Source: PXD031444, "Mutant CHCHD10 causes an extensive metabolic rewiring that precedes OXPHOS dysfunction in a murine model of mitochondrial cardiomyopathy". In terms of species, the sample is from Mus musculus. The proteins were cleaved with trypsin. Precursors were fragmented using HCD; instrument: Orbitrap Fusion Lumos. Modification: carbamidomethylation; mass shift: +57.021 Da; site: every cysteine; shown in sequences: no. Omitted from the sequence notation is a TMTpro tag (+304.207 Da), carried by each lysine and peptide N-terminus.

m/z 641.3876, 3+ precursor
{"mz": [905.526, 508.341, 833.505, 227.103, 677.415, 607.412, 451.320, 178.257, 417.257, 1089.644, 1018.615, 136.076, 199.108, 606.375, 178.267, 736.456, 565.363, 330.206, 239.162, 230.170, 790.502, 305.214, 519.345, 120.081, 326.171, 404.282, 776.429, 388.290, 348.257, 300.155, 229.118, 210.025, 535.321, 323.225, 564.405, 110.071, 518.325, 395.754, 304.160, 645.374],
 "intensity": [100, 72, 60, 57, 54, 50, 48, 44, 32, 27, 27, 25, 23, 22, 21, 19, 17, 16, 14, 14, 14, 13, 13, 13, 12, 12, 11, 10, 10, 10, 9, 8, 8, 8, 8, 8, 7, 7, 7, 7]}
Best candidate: TISALDLAPEVGK
Estimated confidence: 0.99
Mods: only the fixed ones | Formula: C74[13C]14H150N16[15N]4O26 | Cleavages seen: 11 of 12 | Source protein: WD repeat-containing protein 54 (Wdr54, Q9R0D8) | Residues: 254-266 | Observed mass: 1921.141 Da | Residues the ladder does not order: T1-I2
Assigned peaks: int. PE-CO (199.108); int. PE (227.103); int. LD (229.118); int. ALD (300.155); tag ion (305.214); int. PEV (326.171); y5²⁺ (417.257); y1 (451.320); y2 (508.341); b2 (519.345); b3 (606.375); y3 (607.412); b4 (677.415); y4 (736.456); b5 (790.502); y5 (833.505); b6 (905.526); b7 (1018.615); b8 (1089.644)